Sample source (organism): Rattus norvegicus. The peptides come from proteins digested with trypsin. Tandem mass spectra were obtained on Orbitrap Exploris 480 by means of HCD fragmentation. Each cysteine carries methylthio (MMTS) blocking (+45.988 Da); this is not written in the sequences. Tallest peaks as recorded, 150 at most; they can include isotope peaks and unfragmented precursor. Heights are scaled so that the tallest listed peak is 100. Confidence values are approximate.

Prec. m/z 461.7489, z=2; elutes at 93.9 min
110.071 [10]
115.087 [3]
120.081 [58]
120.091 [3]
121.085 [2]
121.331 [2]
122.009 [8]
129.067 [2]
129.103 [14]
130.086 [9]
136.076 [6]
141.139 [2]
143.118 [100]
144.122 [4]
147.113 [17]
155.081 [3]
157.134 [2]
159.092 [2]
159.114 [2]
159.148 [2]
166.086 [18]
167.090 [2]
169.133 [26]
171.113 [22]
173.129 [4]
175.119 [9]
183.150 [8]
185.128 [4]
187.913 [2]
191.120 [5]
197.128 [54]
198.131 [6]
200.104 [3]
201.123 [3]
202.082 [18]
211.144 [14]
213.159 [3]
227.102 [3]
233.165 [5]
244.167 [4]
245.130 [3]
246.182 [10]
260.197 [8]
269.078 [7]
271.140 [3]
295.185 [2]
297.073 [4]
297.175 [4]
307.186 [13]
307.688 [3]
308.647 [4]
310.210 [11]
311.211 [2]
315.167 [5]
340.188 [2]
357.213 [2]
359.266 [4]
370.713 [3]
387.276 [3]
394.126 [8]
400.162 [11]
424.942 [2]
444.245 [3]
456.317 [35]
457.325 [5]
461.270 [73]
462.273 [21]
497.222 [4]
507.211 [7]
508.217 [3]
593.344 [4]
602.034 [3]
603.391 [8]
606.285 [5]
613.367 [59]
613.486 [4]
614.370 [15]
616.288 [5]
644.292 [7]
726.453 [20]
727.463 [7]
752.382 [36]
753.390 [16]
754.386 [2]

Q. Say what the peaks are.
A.
143.12  a2
120.08  imm F
752.38  y6
456.32  y4
171.11  b2
147.11  y1
753.39  y6 isotope
129.10  y1-H2O
310.21  internal-PLV
246.18  y2
130.09  y1-NH3
603.39  y5
394.13  internal-CFP
507.21  internal-LCFP
457.33  y4 isotope
144.12  a2 isotope
359.27  y3
508.22  internal-LCFP isotope
311.21  internal-PLV isotope
121.09  imm F isotope

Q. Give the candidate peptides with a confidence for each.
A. GLCFPLVK
Estimated probability: 99%
Also possible: none

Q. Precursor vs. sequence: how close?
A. By calculation the m/z is 461.7481, which means an error of +1.8 ppm.

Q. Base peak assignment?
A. m/z 143.118 is labelled a2, which refers to the first 2 residues (GL), charge 1+, minus CO.

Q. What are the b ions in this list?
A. b2.

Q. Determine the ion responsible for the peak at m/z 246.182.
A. m/z 246.182, ion y2, the last 2 residues (VK), charge 1+.